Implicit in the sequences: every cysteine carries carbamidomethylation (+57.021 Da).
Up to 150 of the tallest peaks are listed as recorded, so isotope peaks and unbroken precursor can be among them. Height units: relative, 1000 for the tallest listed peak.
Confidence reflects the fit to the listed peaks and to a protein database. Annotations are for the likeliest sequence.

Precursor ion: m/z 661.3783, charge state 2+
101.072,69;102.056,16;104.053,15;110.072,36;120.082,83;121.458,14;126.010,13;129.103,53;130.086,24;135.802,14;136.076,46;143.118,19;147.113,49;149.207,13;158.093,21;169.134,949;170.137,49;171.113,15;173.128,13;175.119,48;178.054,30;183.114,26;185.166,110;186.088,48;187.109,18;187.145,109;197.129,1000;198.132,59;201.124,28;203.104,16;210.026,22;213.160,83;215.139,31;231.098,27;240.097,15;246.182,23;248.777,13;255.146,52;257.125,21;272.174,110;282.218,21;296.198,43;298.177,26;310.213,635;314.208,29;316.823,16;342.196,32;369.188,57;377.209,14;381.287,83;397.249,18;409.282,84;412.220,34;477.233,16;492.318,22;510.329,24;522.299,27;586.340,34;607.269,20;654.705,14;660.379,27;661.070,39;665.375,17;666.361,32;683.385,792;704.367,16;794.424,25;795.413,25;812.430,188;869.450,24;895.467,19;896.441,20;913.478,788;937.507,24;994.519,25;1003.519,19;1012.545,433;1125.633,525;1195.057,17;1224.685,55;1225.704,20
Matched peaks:
* 102.056 = immonium E
* 158.093 = y(1)-NH3
* 169.134 = a(2)
* 170.137 = a(2) iso1
* 173.128 = int VT-CO
* 175.119 = y(1)
* 183.114 = int VT-H2O
* 185.166 = int VL-CO
* 197.129 = b(2)
* 198.132 = b(2) iso1
* 201.124 = int VT
* 203.104 = int TE-CO
* 213.160 = int VL
* 231.098 = int TE
* 255.146 = y(2)-NH3
* 272.174 = y(2)
* 282.218 = a(3)
* 296.198 = int LVT-H2O
* 298.177 = int PSL
* 310.213 = b(3)
* 314.208 = int LVT
* 342.196 = y(6)²⁺
* 369.188 = y(3)-NH3
* 381.287 = a(4)
* 409.282 = b(4)
* 412.220 = int PSLN
* 492.318 = b(5)-H2O
* 510.329 = b(5)
* 665.375 = y(6)-H2O
* 666.361 = y(6)-NH3
* 683.385 = y(6)
* 794.424 = y(7)-H2O
* 812.430 = y(7)
* 895.467 = y(8)-H2O
* 896.441 = y(8)-NH3
* 913.478 = y(8)
* 1012.545 = y(9)
* 1125.633 = y(10)
Rank 1: PVLVTEPSLNPR
Estimated probability: 99%
Modified residues: none
Elemental formula: C59H100N16O18
Mass error: +1.4 ppm
Explained intensity: 84%
Bond coverage: 7 of 11
Precursor neutral mass: 1320.742 Da
Residues the ladder does not order: P1-V2, P7-N10

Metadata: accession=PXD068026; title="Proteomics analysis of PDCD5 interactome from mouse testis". Organism(s): Mus musculus. Experimental condition: material: testis; genotype: wild type; extract: PDCD5 immunoprecipitate. Enzyme used for proteolysis: trypsin. Instrument of acquisition: Q Exactive Plus. Fragments with a clear isotope pattern were recalculated as singly charged ions.